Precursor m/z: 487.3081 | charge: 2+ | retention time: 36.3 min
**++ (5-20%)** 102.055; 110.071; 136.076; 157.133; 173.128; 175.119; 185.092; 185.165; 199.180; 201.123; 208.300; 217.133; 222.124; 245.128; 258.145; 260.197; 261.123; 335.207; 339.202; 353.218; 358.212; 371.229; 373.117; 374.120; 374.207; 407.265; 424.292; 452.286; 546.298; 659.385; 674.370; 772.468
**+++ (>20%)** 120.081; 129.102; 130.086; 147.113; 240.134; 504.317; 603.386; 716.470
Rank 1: EKLVPFLK
Posterior probability: 99%
PTMs: none
Elemental formula: C48H80N10O11
Intensity explained: 66%
Bond coverage: 6 of 7
Fragment matches:
- y1-H2O, 129.10
- y4, 504.32
- b2-H2O, 240.13
- immonium F, 120.08
- y6, 716.47
- y1, 147.11
- y1-NH3, 130.09
- y5, 603.39
- int(PF), 245.13
- y2, 260.20
- b3-H2O, 353.22
- int(PFL), 358.21
- b4-H2O, 452.29
- int(PF-CO), 217.13
- a1, 102.06
- b3, 371.23
- b2, 258.15
- y3, 407.27

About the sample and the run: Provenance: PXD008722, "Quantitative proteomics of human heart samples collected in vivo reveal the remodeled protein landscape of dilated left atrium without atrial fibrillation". Organism: Homo sapiens. Recorded for this sample: material: right atrium biopsy; clinical group: mitral valve regurgitation; fraction: 5. Protein cleavage by trypsin. The instrument in this experiment was Q Exactive; ions were fragmented by HCD.